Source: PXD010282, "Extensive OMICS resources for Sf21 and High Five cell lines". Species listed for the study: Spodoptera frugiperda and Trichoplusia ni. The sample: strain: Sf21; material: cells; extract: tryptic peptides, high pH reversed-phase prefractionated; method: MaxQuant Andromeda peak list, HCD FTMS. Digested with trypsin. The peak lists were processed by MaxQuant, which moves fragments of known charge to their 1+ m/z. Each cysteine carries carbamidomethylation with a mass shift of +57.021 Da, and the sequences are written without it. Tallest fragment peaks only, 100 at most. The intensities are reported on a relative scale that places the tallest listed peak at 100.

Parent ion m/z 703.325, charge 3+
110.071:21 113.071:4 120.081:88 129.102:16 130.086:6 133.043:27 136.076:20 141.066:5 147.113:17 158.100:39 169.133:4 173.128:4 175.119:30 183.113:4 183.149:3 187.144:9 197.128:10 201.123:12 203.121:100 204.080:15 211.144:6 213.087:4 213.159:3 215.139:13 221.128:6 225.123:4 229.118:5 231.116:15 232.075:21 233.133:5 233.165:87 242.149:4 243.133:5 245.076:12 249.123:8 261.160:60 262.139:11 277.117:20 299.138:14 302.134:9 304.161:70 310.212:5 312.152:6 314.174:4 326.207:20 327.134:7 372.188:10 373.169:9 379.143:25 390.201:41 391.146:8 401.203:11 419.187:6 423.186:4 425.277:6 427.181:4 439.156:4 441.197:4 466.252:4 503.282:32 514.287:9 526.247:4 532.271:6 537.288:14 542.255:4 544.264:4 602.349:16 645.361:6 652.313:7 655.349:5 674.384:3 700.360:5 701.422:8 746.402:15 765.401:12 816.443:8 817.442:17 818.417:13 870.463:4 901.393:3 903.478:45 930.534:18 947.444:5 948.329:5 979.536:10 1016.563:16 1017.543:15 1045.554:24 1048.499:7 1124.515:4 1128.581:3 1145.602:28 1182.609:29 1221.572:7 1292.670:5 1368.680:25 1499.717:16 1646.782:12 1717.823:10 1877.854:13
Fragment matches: 175.119 is y1 +R | 304.161 is y2 +E | 419.187 is y3 +D | 532.271 is y4 +I | 645.361 is y5 +L | 746.402 is y6 +T | 817.442 is y7 +A | 930.534 is y8 +L | 1045.554 is y9 +D | 1182.609 is y10 +H | 1368.680 is y12 +GE | 1499.717 is y13 +M | 1646.782 is y14 +F | 1717.823 is y15 +A | 1877.854 is y16 +C | 231.116 is b2 +MV | 391.146 is b3 +C | 314.174 is y5-H2O²⁺ | 203.121 is a2 | 379.143 is int(CAF) | 401.203 is int(DLAT) | 439.156 is int(GEHD) | 110.071 is H immonium | 120.081 is F immonium | 133.043 is C(cam) immonium
Likeliest peptide: MVCAFMGEHDLATLIDER
Confidence: 99%
PTMs: only the fixed ones
Theoretical neutral mass: 2106.9537 Da
Explained intensity: 40%
Bonds covered: 15 of 17
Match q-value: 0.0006